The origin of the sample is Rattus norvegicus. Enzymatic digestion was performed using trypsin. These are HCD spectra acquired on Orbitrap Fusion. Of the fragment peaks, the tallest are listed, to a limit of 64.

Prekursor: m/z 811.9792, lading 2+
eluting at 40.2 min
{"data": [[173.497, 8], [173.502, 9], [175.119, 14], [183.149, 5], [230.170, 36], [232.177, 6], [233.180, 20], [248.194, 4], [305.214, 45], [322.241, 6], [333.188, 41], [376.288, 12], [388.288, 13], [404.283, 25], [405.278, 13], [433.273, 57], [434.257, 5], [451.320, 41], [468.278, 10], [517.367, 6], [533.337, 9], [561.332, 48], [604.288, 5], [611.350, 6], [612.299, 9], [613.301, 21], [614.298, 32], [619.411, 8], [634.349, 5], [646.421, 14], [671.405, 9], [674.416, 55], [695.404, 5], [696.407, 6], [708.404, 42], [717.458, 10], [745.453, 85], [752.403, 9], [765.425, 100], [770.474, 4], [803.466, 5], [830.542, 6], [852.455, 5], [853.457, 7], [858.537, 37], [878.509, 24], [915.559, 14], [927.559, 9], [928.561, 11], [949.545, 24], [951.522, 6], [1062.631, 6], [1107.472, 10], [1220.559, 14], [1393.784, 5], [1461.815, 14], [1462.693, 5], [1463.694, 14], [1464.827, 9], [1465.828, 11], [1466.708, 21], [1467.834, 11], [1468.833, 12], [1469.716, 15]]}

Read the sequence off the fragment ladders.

The neutral mass of the precursor (m/z 811.9792, 2+) is 1621.944 Da.

y ladder, read from the C-terminal end, beginning with water plus a proton (19.018):
y1 451.320: +432.302 = K(+304.21)
y2 611.350: +160.030 = C(+57.02)
y3 708.404: +97.054 = P
y4 765.425: +57.021 = G
y5 878.509: +113.084 = L/I
y6 949.545: +71.036 = A
y7 1062.631: +113.086 = L/I
What is left from the last y ion to MH+: 560.32 = maybe Q + Q, after taking off the terminal +304.21

We read the b series from the N-terminus, starting from a proton (1.007):
b1 433.273: +432.266 = Q with the terminal +304.21
b2 561.332: +128.059 = Q
b3 674.416: +113.084 = L/I
b4 745.453: +71.037 = A
b5 858.537: +113.084 = L/I
b6 915.559: +57.022 = G
MH+ less water exceeds the last b ion by 689.38, corresponding to residues not identified by this step

Match: [+304.2071]-QQLAIGPC[+57.0215]K[+304.2071], calculated mass 1621.947 Da. The mass differences alone cannot distinguish L from I.

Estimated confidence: near certain
Explained peaks: {"451.320": "y(1)", "611.350": "y(2)", "708.404": "y(3)", "765.425": "y(4)", "878.509": "y(5)", "949.545": "y(6)", "1062.631": "y(7)", "433.273": "b(1)", "561.332": "b(2)", "674.416": "b(3)", "745.453": "b(4)", "858.537": "b(5)", "915.559": "b(6)", "405.278": "a(1)", "533.337": "a(2)", "646.421": "a(3)", "717.458": "a(4)", "830.542": "a(5)", "803.466": "parent-NH3 2+", "305.214": "intact tag"}